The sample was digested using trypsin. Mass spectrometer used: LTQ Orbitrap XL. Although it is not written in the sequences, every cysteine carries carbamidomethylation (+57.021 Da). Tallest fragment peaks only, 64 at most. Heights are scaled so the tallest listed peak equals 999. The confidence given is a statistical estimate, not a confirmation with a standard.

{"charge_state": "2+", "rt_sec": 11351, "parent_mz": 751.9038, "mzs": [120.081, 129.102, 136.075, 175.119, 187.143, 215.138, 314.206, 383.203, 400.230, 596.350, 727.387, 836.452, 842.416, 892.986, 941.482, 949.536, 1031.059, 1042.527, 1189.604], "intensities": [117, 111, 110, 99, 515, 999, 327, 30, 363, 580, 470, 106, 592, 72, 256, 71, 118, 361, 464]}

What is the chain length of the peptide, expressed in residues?
14 residues in total.

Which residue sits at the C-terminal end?
Arginine, i.e. R.

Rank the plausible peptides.
TLVFTVDMPVPGAR (99%)

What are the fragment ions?
  120.081 immonium F
  175.119 y1
  187.143 a2
  215.138 b2
  314.206 b3
  383.203 y4-NH3
  400.230 y4
  596.350 y6
  727.387 y7
  842.416 y8
  941.482 y9
  1042.527 y10
  1189.604 y11

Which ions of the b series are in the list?
b2 and b3.